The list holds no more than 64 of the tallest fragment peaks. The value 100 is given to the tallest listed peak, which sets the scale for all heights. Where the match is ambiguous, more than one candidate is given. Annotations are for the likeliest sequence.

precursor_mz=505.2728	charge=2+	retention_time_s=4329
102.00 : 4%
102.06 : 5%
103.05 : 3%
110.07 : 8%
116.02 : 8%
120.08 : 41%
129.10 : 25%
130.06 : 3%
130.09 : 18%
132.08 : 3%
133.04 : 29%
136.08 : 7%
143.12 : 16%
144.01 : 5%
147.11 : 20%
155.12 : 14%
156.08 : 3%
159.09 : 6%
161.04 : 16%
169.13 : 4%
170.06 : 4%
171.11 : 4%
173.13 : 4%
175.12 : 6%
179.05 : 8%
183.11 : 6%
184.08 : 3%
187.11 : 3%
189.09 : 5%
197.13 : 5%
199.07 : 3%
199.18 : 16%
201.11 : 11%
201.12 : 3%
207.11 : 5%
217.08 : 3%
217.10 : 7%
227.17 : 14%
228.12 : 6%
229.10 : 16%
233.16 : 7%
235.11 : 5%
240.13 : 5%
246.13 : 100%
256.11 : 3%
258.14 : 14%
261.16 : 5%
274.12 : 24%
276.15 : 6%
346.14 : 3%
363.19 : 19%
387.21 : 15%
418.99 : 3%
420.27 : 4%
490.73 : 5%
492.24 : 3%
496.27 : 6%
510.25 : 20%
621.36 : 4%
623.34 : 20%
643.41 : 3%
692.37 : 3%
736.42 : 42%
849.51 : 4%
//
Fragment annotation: imm(E) 102.06, imm(F) 120.08, y1-18 129.10, y1-17 130.09, a1 133.04, y1 147.11, int. SE-28 189.09, int. SE-18 199.07, int. LL-28 199.18, int. FS-28 207.11, int. SE 217.08, int. FS-18 217.10, int. LL 227.17, int. LF-28 233.16, int. FS 235.11, a2 246.13, b2-18 256.11, y2-18 258.14, int. LF 261.16, b2 274.12, y2 276.15, y3 363.19, b3 387.21, y4-18 492.24, p-18^2 496.27, y4 510.25, y5 623.34, y6 736.42, y7 849.51
Match: C[Carbamidomethyl]LLLFSEK
Estimated confidence: confident, 99%
Elemental formula: C46H76N10O13S; Monoisotopic mass: 1008.5314 Da; Mass error: -0.4 ppm; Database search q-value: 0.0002; Observed mass: 1008.531 Da; Order taken from the database: none

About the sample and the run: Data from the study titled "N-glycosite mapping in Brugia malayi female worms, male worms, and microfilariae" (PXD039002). The analysed material came from Brugia malayi. The study maps N-linked glycosylation sites across the proteome of the filarial parasite Brugia malayi at three host stages: adult female worms, adult male worms and microfilariae. Tryptic peptides were deglycosylated with PNGase F in 18O water, either without enrichment (total) or after Fbs1-GYR enrichment of N-glycopeptides. Each stage sample was a pooled lysate analysed in technical triplicate. Sample details: material: microfilariae; time: microfilariae; treatment: PNGase F deglycosylation in 18O water; extract: total tryptic peptides (no enrichment). Proteolytic enzyme: trypsin. Mass spectrometer: Q Exactive. Fragmentation method: HCD.